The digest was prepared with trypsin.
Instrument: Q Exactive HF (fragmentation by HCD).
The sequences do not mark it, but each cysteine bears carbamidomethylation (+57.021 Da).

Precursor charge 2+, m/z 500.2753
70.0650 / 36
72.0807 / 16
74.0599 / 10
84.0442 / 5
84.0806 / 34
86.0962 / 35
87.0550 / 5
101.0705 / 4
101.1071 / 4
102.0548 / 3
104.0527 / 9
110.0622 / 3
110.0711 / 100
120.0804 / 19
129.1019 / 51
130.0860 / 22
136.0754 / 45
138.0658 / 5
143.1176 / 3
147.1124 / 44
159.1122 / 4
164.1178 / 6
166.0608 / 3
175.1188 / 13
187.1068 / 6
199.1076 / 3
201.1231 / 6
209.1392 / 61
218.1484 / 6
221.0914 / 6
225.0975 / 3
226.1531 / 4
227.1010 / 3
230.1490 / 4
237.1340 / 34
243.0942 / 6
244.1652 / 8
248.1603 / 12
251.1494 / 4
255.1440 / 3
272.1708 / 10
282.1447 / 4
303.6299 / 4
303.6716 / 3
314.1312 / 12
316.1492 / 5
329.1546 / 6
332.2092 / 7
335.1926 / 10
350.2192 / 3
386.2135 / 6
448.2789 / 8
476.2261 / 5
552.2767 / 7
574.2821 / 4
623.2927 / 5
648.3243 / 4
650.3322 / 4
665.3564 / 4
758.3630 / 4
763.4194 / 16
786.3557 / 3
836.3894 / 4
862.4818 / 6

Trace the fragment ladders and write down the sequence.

Precursor m/z 500.2753 at 2+ works out to 998.536 Da neutral mass.

y series, read from the C-terminus, starting from water plus a proton (19.018):
y1 147.1124: +128.0946 = K
y2 248.1603: +101.0479 = T
y3 335.1926: +87.0323 = S
y4 448.2789: +113.0863 = L/I
y6 650.3322: +202.0533 = a gap that fits D + S (order open)
y7 763.4194: +113.0872 = L/I
y8 862.4818: +99.0624 = V
Last y -> MH+ (whole peptide): 137.06 = H

b series, read from the N-terminus, beginning at a proton (1.007):
b2 237.1340: +236.1267 = a gap that fits H + V (order open)
b3 350.2192: +113.0852 = L/I
b5 552.2767: +202.0575 = a gap that fits D + S (order open)
b6 665.3564: +113.0797 = L/I
End of the b ladder to MH+ - H2O: 316.18 = residues left unassigned

From these steps alone: HVL<gap 202.0575>LSTK. Any L could be I.

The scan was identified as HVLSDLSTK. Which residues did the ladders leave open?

202.0575: SD, 202.059 by calculation
The whole peptide comes to 998.540 Da, against 998.536 measured.

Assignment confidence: confident, 99%
Matched peaks: 72.0807 (immonium V), 74.0599 (immonium T), 84.0806 (immonium K-NH3), 86.0962 (immonium L/I), 101.1071 (immonium K), 110.0711 (immonium H), 129.1019 (y1-H2O), 130.0860 (y1-NH3), 147.1124 (y1), 201.1231 (int LS), 209.1392 (a2), 230.1490 (y2-H2O), 237.1340 (b2), 248.1603 (y2), 316.1492 (int LSD), 332.2092 (b3-H2O), 335.1926 (y3), 350.2192 (b3), 448.2789 (y4), 552.2767 (b5), 650.3322 (y6), 665.3564 (b6), 763.4194 (y7), 862.4818 (y8)
Likely also present: RGDFFYHSENPK/3 at m/z 499.57, with 244.1652 (y2), 329.1546 (b3), 476.2261 (b4), 574.2821 (y5), 623.2927 (b5), 786.3557 (b6)